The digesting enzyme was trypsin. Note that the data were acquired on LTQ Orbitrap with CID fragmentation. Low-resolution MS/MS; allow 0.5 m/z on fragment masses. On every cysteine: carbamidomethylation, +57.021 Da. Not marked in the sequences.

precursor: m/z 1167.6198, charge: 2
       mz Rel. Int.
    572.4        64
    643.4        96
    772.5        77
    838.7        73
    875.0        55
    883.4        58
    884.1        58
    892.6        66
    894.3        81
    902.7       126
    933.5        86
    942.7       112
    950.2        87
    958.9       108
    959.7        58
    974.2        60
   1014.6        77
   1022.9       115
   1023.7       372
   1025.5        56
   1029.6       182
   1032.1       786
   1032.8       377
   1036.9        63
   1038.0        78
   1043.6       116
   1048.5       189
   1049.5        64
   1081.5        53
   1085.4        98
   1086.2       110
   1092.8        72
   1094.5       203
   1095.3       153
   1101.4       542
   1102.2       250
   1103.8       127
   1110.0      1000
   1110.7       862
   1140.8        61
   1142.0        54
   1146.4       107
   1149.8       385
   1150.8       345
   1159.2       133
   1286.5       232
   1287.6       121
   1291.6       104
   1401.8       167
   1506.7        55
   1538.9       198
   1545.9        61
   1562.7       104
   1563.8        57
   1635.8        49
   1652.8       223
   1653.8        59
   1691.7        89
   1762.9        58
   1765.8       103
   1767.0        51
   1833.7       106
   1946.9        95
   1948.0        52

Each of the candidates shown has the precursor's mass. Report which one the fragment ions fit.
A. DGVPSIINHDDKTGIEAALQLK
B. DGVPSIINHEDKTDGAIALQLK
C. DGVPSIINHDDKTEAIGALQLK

Answer: A
Looking at matched b and y ions, we get 25 for A, 17 for B and 21 for C.

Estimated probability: 99%
Annotation: 572.4: y5+; 643.4: y6+; 772.5: y7+; 942.7: y9+; 1043.6: y10+; 1286.5: y12+; 1401.8: y13+; 1538.9: y14+; 1652.8: y15+; 1765.8: y16+; 883.4: y16++; 1032.1: y19++; 1081.5: y20++; 1110.0: y21++; 933.5: b9+; 1048.5: b10+; 1291.6: b12+; 1562.7: b15+; 1691.7: b16+; 1762.9: b17+; 1833.7: b18+; 1946.9: b19+; 1038.0: b20++; 1094.5: b21++; 1025.5: y10-H2O+; 1635.8: y15-NH3+; 1101.4: y21-H2O++; 1146.4: b11-NH3+; 1545.9: b15-NH3+; 1049.5: b10+ isotope; 1287.6: y12+ isotope; 1563.8: b15+ isotope; 1653.8: y15+ isotope; 1767.0: y16+ isotope